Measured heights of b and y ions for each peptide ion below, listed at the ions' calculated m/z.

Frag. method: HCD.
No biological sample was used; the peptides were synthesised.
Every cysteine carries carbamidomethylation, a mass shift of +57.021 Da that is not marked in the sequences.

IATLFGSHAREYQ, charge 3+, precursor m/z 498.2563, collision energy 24
654.820 100 y11^2
690.339 60 y12^2
185.128 31 b2
547.754 29 y9^2
604.296 16 y10^2
474.220 6 y8^2
286.176 5 b3
147.076 4 y1
666.321 3 y5
947.433 3 y8
595.283 2 y4
803.379 2 y6
1094.501 2 y9
310.140 1 y2
402.193 1 y6^2

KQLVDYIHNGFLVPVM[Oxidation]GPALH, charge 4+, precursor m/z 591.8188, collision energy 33
658.343 100 b11^2
714.885 93 b12^2
419.218 67 y8^2
641.308 59 y6
156.077 55 y1
764.420 43 b13^2
584.809 42 b10^2
494.272 37 y5
837.429 23 y8
437.251 15 y4
269.161 12 y2
556.298 11 b9^2
740.376 10 y7
499.277 8 b8^2
321.157 6 y6^2
584.340 6 b5
370.245 5 b3
469.313 5 b4
219.129 4 y4^2
257.161 4 b2
860.488 4 b7
340.198 3 y3
370.692 3 y7^2
747.404 3 b6
997.547 3 b8
247.640 2 y5^2
542.300 2 b14^3
594.312 2 y16^3
684.361 2 y13^2
862.480 2 b15^2
468.752 1 y9^2
627.339 1 y12^2
812.946 1 b14^2
1315.679 1 b11

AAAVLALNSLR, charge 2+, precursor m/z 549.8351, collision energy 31
786.483 100 y7
673.399 85 y6
214.119 61 b3
602.362 37 y5
313.187 27 b4
143.081 25 b2
489.278 19 y4
885.552 19 y8
956.589 14 y9
426.271 9 b5
393.745 6 y7^2
497.308 6 b6
375.235 4 y3
175.119 3 y1
288.203 3 y2

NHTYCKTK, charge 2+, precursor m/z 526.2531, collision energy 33
252.109 100 b2
147.113 97 y1
800.397 76 y6
469.232 32 y7^2
248.160 27 y2
699.349 27 y5
536.286 18 y4
353.157 11 b3
376.255 9 y3
453.200 7 b7^2
804.346 7 b6
676.251 6 b5

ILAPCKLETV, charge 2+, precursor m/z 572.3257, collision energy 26
227.175 100 b2
846.439 88 y7
423.723 73 y7^2
459.242 59 y8^2
917.476 54 y8
298.213 35 b3
219.134 16 y2
925.518 10 b8
749.386 6 y6
1030.560 6 y9
118.086 4 y1
589.356 4 y5
1026.565 3 b9
513.786 2 b9^2
515.784 2 y9^2
796.475 2 b7
463.262 1 b8^2

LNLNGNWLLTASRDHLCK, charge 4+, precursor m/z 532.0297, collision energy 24
600.811 100 y10^2
544.269 49 y9^2
657.353 22 y11^2
228.134 19 b2
633.328 14 y16^3
812.405 11 b7
493.745 9 y8^2
400.877 7 y10^3
595.634 6 y15^3
835.925 6 y14^2
892.947 6 y15^2
626.326 5 b6
750.393 5 y12^2
671.343 4 y17^3
438.571 3 y11^3
500.598 3 y12^3
557.619 3 y14^3
307.143 2 y2
341.218 2 b3
363.182 2 y9^3
458.227 2 y7^2
557.286 2 y4
660.335 2 b17^3
925.489 2 b8
455.261 1 b4